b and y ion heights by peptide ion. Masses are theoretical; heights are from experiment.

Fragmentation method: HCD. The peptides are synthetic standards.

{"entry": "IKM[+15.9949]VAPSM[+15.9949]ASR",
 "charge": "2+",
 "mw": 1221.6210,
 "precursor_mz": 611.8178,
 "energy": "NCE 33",
 "peakList": [[175.1190, 24, "y1"], [242.1863, 58, "b2"], [389.2217, 16, "b3"], [488.2901, 13, "b4"], [555.2758, 52, "y10^2+"], [559.3272, 19, "b5"], [664.3083, 100, "y6"], [735.3454, 61, "y7"], [834.4138, 51, "y8"], [890.4474, 9, "b8"], [981.4492, 68, "y9"]]}

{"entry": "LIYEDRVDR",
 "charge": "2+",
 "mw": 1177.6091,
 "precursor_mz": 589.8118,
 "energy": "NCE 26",
 "peakList": [[175.1190, 100, "y1"], [227.1754, 25, "b2"], [273.1613, 52, "y4^2+"], [290.1459, 2, "y2"], [330.6748, 24, "y5^2+"], [389.2143, 4, "y3"], [390.2387, 5, "b3"], [476.7278, 23, "y7^2+"], [519.2813, 4, "b4"], [533.2698, 7, "y8^2+"], [545.3154, 27, "y4"], [634.3083, 17, "b5"], [660.3423, 4, "y5"], [789.3849, 2, "y6"], [790.4094, 5, "b6"], [952.4483, 7, "y7"], [1004.5048, 88, "b8"]]}

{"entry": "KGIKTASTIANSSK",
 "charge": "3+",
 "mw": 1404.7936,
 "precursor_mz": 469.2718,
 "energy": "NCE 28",
 "peakList": [[147.1128, 7, "y1"], [161.0921, 1, "y3^2+"], [186.1237, 1, "b2"], [234.1448, 7, "y2"], [253.6321, 2, "y5^2+"], [264.6788, 1, "b5^2+"], [299.2078, 7, "b3"], [300.1974, 5, "b6^2+"], [310.1741, 10, "y6^2+"], [321.1768, 8, "y3"], [343.7134, 2, "b7^2+"], [360.6980, 4, "y7^2+"], [394.2372, 6, "b8^2+"], [404.2140, 1, "y8^2+"], [427.3027, 6, "b4"], [435.2198, 23, "y4"], [450.7793, 5, "b9^2+"], [486.2979, 2, "b10^2+"], [490.2564, 1, "y10^2+"], [506.2569, 100, "y5"], [528.3504, 2, "b5"], [543.3193, 2, "b11^2+"], [554.3038, 8, "y11^2+"], [586.8353, 1, "b12^2+"], [599.3875, 5, "b6"], [610.8459, 2, "y12^2+"], [619.3409, 35, "y6"], [630.3513, 6, "b13^2+"], [639.3566, 26, "y13^2+"], [686.4196, 5, "b7"], [720.3887, 14, "y7"], [787.4672, 12, "b8"], [807.4207, 11, "y8"], [878.4578, 5, "y9"], [900.5513, 2, "b9"], [971.5884, 1, "b10"], [979.5055, 5, "y10"], [1107.6005, 1, "y11"]]}

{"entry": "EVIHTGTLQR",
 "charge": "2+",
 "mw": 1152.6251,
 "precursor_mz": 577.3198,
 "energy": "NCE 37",
 "peakList": [[175.1190, 18, "y1"], [229.1183, 26, "b2"], [303.1775, 3, "y2"], [342.2024, 1, "b3"], [406.7223, 31, "y7^2+"], [416.2616, 3, "y3"], [463.2643, 4, "y8^2+"], [479.2613, 5, "b4"], [517.3093, 5, "y4"], [574.3307, 49, "y5"], [580.3090, 2, "b5"], [637.3304, 1, "b6"], [675.3784, 100, "y6"], [738.3781, 1, "b7"], [812.4373, 57, "y7"], [925.5214, 17, "y8"], [1024.5898, 1, "y9"]]}

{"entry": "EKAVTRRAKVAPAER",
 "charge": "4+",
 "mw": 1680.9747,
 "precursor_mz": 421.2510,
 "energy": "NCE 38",
 "peakList": [[175.1190, 67, "y1"], [236.6293, 48, "y4^2+"], [304.1616, 25, "y2"], [375.1987, 81, "y3"], [451.9406, 5, "y12^3+"], [456.7723, 8, "b8^2+"], [472.2514, 100, "y4"], [475.6197, 48, "y13^3+"], [503.2950, 12, "b14^3+"], [518.3180, 20, "y14^3+"], [520.8198, 7, "b9^2+"], [543.2885, 18, "y5"], [570.3540, 3, "b10^2+"], [605.8726, 3, "b11^2+"], [642.3569, 6, "y6"], [689.9175, 3, "b13^2+"], [770.4519, 2, "y7"]]}

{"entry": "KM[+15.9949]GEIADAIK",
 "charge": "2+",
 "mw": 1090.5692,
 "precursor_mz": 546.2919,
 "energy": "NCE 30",
 "peakList": [[147.1128, 100, "y1"], [260.1969, 36, "y2"], [276.1376, 10, "b2"], [323.6651, 2, "b6^2+"], [331.2340, 44, "y3"], [381.1786, 20, "b7^2+"], [416.6971, 10, "b8^2+"], [446.2609, 13, "y4"], [462.2017, 7, "b4"], [482.2444, 6, "y9^2+"], [517.2980, 16, "y5"], [575.2858, 10, "b5"], [630.3821, 15, "y6"], [646.3229, 12, "b6"], [761.3498, 43, "b7"], [816.4462, 67, "y8"], [832.3869, 80, "b8"], [945.4710, 42, "b9"], [963.4816, 59, "y9"]]}

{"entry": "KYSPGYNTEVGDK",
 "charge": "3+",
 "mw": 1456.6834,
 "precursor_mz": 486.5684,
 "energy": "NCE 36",
 "peakList": [[147.1128, 43, "y1"], [262.1397, 30, "y2"], [267.1396, 1, "b5^2+"], [292.1656, 20, "b2"], [319.1612, 100, "y3"], [324.6636, 2, "y6^2+"], [379.1976, 28, "b3"], [418.2296, 99, "y4"], [533.2719, 58, "b5"], [547.2722, 27, "y5"], [648.3199, 39, "y6"], [696.3351, 23, "b6"], [762.3629, 21, "y7"], [810.3781, 9, "b7"], [911.4258, 3, "b8"]]}